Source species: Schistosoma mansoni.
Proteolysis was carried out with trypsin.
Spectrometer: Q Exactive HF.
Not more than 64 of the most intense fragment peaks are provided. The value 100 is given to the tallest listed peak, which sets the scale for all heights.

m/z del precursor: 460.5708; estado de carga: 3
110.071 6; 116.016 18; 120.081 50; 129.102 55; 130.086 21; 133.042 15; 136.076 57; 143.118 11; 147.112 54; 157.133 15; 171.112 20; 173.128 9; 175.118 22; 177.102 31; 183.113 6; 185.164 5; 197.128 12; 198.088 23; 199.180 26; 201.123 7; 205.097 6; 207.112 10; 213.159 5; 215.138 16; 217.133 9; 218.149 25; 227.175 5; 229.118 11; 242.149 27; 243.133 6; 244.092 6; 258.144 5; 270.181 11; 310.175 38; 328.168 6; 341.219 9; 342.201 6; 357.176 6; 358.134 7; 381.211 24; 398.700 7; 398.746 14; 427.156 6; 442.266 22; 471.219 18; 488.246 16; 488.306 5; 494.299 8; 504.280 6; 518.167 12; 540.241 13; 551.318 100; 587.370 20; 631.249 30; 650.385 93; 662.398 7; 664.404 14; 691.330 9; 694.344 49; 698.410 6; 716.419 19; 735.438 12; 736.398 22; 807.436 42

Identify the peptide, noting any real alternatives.
IDQNC(+57.02)VVGLAYK
Match probability: 99%
Next best: none

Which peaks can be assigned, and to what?
  147.112 y1
  310.175 y2
  381.211 y3
  494.299 y4
  551.318 y5
  650.385 y6
  229.118 b2
  357.176 b3
  471.219 b4
  631.249 b5
  129.102 y1-H2O
  130.086 y1-NH3
  201.123 a2
  242.149 internal GLA
  270.181 internal VGL
  341.219 internal VGLA
  358.134 internal DQN
  518.167 internal DQNC(+57.02)
  133.042 Imm-C(cam)
  136.076 Imm-Y

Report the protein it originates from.
Voltage-dependent anion-selective channel,putative (G4M1U8), residues 236 to 247.

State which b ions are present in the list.
b2, b3, b4 and b5.

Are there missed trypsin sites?
None present.

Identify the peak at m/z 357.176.
The annotation at m/z 357.176 is b3, which stands for the first 3 residues (IDQ), charge 1+.